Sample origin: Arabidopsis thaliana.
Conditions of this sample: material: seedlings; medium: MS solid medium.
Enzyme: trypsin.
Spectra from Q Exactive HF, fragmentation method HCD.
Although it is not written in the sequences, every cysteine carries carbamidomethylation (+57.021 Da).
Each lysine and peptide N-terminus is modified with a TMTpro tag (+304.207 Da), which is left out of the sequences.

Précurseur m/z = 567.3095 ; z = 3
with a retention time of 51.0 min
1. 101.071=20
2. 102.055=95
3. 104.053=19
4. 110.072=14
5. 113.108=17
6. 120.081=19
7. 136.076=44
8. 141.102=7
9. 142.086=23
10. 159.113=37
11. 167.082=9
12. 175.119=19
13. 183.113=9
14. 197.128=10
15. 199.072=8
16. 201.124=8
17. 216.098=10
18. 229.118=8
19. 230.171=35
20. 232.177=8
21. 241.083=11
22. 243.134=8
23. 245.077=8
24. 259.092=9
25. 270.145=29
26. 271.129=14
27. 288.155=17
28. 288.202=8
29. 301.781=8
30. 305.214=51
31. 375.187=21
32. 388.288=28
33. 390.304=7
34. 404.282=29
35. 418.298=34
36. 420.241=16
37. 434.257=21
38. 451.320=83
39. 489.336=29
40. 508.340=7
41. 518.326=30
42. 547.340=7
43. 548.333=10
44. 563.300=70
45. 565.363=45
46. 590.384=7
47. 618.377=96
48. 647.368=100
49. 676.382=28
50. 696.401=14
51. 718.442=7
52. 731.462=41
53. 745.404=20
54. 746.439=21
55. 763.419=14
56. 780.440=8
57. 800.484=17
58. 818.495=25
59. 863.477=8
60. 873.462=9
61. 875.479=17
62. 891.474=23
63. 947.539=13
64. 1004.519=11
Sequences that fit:
1) VNEVEEMNK, secure
Molecular formula: C60[13C]14H124N14[15N]4O24S; Precursor error: -2.4 ppm; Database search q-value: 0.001; Precursor neutral mass: 1698.907 Da
Marked peaks:
1. 101.071=20 = ?
2. 102.055=95 = imm(E)
3. 104.053=19 = imm(M)
4. 110.072=14 = ?
5. 113.108=17 = ?
6. 120.081=19 = ?
7. 136.076=44 = ?
8. 141.102=7 = ?
9. 142.086=23 = ?
10. 159.113=37 = ?
11. 167.082=9 = ?
12. 175.119=19 = ?
13. 183.113=9 = ?
14. 197.128=10 = ?
15. 199.072=8 = ?
16. 201.124=8 = ?
17. 216.098=10 = ?
18. 229.118=8 = ?
19. 230.171=35 = ?
20. 232.177=8 = ?
21. 241.083=11 = ?
22. 243.134=8 = ?
23. 245.077=8 = ?
24. 259.092=9 = ?
25. 270.145=29 = ?
26. 271.129=14 = ?
27. 288.155=17 = ?
28. 288.202=8 = ?
29. 301.781=8 = ?
30. 305.214=51 = whole tag
31. 375.187=21 = ?
32. 388.288=28 = ?
33. 390.304=7 = ?
34. 404.282=29 = b(1)
35. 418.298=34 = ?
36. 420.241=16 = ?
37. 434.257=21 = ?
38. 451.320=83 = y(1)
39. 489.336=29 = ?
40. 508.340=7 = ?
41. 518.326=30 = b(2)
42. 547.340=7 = ?
43. 548.333=10 = y(2)-NH3
44. 563.300=70 = ?
45. 565.363=45 = y(2)
46. 590.384=7 = ?
47. 618.377=96 = ?
48. 647.368=100 = b(3)
49. 676.382=28 = ?
50. 696.401=14 = y(3)
51. 718.442=7 = a(4)
52. 731.462=41 = ?
53. 745.404=20 = ?
54. 746.439=21 = b(4)
55. 763.419=14 = ?
56. 780.440=8 = ?
57. 800.484=17 = ?
58. 818.495=25 = ?
59. 863.477=8 = ?
60. 873.462=9 = ?
61. 875.479=17 = b(5)
62. 891.474=23 = ?
63. 947.539=13 = ?
64. 1004.519=11 = b(6)